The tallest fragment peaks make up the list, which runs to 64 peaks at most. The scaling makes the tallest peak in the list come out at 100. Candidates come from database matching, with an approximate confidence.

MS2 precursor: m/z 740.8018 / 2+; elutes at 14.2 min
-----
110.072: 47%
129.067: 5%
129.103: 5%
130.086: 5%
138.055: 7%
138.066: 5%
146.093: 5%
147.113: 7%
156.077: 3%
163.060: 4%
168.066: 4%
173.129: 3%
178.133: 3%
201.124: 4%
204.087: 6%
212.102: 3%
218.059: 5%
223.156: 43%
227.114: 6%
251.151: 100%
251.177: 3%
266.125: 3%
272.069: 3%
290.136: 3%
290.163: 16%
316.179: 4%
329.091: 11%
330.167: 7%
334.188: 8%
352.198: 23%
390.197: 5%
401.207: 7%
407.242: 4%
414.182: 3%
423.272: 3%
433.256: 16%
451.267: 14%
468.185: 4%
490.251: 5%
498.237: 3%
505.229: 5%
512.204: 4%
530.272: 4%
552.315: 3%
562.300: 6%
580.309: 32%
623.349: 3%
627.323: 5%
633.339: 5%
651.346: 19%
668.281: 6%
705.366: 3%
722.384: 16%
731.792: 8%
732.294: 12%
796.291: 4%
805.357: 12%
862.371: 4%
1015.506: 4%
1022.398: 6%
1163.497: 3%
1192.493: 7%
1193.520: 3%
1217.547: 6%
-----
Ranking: {"QC(cam)GLC(cam)GHYDNEK": 0.99}
Chemical formula: C59H89N19O22S2; Theoretical neutral mass: 1479.5871 Da; Matched intensity: 24%; Bond coverage: 8 of 11; Measured neutral mass: 1479.589 Da; Cleavage: one end was not made by the enzyme; Order not shown by the fragments: Q1-C2, G3-L4, N10-E11
Peak annotations: 110.072 Imm-H | 805.357 y(6) | 732.294 precursor-NH3²⁺ | 329.091 b(3)-NH3 | 731.792 precursor-H2O²⁺ | 147.113 y(1) | 1192.493 y(10) | 1022.398 y(8) | 668.281 y(5) | 390.197 y(3) | 130.086 y(1)-NH3 | 505.229 y(4) | 129.103 y(1)-H2O | 796.291 b(7)-NH3 | 862.371 y(7) | 272.069 b(2)-NH3

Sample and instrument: Peptides were produced with trypsin as the protease. Fragmented using HCD.